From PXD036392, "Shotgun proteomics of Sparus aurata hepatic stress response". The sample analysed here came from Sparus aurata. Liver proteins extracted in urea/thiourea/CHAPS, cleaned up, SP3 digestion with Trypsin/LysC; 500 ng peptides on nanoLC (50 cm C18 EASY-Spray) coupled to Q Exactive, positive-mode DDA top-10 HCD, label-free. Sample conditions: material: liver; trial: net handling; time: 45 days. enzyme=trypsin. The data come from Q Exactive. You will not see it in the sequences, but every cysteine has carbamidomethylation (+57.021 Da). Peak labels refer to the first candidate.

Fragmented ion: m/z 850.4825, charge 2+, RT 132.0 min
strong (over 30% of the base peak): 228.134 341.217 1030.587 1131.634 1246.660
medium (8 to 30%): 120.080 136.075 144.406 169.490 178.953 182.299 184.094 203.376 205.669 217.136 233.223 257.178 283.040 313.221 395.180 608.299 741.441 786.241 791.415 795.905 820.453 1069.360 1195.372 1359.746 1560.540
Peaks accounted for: 228.134 = b2, 313.221 = a3, 341.217 = b3, 608.299 = y6, 820.453 = y8, 1030.587 = y10, 1131.634 = y11, 1246.660 = y12, 1359.746 = y13
Sequence: LNLLDTPLLVSSGTTR - 0.90
Elemental formula: C74H130N20O25
Calculated mass: 1698.9516 Da
Mass error: -0.7 ppm
Matched intensity: 60%
Protein's organism: Sparus aurata
Neutral mass: 1698.950 Da